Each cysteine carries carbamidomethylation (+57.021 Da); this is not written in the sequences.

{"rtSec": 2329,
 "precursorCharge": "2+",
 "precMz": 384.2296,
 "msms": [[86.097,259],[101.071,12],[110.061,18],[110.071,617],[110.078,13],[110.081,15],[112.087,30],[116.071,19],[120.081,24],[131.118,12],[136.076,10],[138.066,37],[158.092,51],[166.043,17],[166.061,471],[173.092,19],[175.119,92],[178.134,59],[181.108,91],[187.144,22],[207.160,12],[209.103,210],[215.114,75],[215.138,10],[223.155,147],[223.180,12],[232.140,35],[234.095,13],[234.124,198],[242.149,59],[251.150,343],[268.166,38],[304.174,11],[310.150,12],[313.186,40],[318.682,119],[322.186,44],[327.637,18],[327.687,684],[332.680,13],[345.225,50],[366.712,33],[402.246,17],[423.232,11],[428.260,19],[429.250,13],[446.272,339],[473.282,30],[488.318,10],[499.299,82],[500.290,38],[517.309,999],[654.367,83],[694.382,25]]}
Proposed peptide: IHATIGR (high)
Modifications: none; Monoisotopic mass: 766.4450 Da; Mass error: -0.4 ppm; Matched intensity: 78%; Backbone bonds with an ion: 6 of 6; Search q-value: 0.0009; Termini: one end was not made by the enzyme
Fragment ions: 175.119: y1, 232.140: y2, 345.225: y3, 446.272: y4, 517.309: y5, 654.367: y6, 327.687: y6^2, 251.150: b2, 322.186: b3, 423.232: b4, 158.092: y1-NH3, 215.114: y2-NH3, 428.260: y4-H2O, 429.250: y4-NH3, 499.299: y5-H2O, 318.682: y6-H2O^2, 304.174: b3-H2O, 223.155: a2, 173.092: int AT, 181.108: int HA-CO, 187.144: int TI-CO, 209.103: int HA, 215.138: int TI, 310.150: int HAT, 86.097: immonium L/I, 110.071: immonium H, 112.087: immonium R-NH3

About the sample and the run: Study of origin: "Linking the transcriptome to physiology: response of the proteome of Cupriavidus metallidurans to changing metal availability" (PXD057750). Sample origin: Cupriavidus metallidurans CH34. Cleavage enzyme: trypsin. Instrument: Orbitrap Exploris 480 (fragmentation by HCD).